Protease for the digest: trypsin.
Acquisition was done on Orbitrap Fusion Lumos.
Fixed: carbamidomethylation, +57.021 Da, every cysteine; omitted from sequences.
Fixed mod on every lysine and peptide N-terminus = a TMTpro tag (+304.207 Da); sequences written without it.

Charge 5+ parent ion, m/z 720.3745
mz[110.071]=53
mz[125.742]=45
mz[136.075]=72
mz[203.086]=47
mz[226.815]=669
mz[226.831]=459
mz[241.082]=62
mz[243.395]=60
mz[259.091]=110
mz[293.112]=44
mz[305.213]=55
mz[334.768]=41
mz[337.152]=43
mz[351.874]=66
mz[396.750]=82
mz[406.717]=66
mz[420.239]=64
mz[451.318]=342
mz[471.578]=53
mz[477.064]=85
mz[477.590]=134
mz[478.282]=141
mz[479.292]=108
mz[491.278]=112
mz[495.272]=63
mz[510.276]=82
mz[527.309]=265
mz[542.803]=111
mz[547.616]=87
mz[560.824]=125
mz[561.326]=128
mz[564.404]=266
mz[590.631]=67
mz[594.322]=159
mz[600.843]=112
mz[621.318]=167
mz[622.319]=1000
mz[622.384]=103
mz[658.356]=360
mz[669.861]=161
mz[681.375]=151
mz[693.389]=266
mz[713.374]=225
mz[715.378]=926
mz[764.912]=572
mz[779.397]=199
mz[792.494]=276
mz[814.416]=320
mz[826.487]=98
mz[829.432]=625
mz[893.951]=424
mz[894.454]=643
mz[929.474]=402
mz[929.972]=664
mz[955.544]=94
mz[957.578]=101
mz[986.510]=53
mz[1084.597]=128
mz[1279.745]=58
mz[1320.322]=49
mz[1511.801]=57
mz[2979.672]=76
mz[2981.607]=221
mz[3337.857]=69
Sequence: HRLDVQFDNVEEAIAMSAM(+15.99)YAANHLK
Conf.: 0.90
Next best: HRLDVQFDNVEEAIAM(+15.99)SAMYAANHLK [0.05]
Formula: C145[13C]14H251N39[15N]4O47S2 | Mass error: -0.1 ppm | Share of listed intensity explained: 59% | Bonds covered: 16 of 25 | Observed mass: 3596.836 Da | Order taken from the database: H1-D4, V5-Q6, A15-M16, A18-M19, A21-H24
Peak labels for the leading candidate:
  110.071 immonium H
  136.075 immonium Y
  203.086 internal AM
  241.082 internal EE-H2O
  259.091 internal EE
  305.213 cleaved tag
  351.874 b6^3
  451.318 y1
  479.292 y6^2
  510.276 b10^3
  527.309 b6^2
  560.824 y7^2
  561.326 y7^2 13C
  564.404 y2
  600.843 b7^2
  658.356 b8^2
  669.861 y9^2
  681.375 y10-CH4SO^2
  713.374 y10^2
  715.378 b9^2
  764.912 b10^2
  814.416 y12^2
  826.487 b4
  829.432 b11^2
  893.951 b12^2
  894.454 b12^2 13C
  929.474 b13^2
  929.972 b13^2 13C
  957.578 y6
  1511.801 b10-NH3